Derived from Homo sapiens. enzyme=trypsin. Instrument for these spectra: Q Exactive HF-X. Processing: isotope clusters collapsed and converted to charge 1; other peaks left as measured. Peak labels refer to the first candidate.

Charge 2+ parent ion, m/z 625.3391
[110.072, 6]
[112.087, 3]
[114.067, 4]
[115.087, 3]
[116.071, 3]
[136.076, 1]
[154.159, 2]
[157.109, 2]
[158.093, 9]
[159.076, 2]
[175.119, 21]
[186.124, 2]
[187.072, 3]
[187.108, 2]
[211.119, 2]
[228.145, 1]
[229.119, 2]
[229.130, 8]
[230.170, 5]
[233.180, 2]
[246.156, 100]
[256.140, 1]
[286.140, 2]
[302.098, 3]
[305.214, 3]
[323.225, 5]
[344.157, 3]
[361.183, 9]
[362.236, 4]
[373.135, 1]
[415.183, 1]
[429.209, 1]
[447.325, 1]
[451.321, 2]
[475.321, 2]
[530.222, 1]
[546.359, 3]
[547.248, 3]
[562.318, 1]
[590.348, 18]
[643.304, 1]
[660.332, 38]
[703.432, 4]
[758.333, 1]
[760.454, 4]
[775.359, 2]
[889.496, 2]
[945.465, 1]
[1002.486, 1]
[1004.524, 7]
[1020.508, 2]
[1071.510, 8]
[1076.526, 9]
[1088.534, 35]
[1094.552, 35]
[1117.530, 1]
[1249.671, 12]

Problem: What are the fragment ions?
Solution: 175.12 is y1 +R; 246.16 is y2 +A; 361.18 is y3 +D; 547.25 is y5 +GE; 660.33 is y6 +L; 775.36 is y7 +D; 362.24 is b1 +[+304.2071]-G; 475.32 is b2 +L; 590.35 is b3 +D; 703.43 is b4 +L; 760.45 is b5 +G; 889.50 is b6 +E; 1004.52 is b7 +D; 157.11 is y1-H2O; 158.09 is y1-NH3; 228.15 is y2-H2O; 229.13 is y2-NH3; 344.16 is y3-NH3; 530.22 is y5-NH3; 643.30 is y6-NH3; 758.33 is y7-NH3; 447.33 is a2; 1249.67 is prec; 159.08 is internal GE-CO; 187.07 is internal GE; 229.12 is internal LD; 286.14 is internal DLG; 302.10 is internal GED; 373.14 is internal GEDA; 415.18 is internal DLGE; 112.09 is imm(R-NH3); 305.21 is intact tag

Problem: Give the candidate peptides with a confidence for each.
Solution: [+304.2071]-GLDLGEDAR 0.99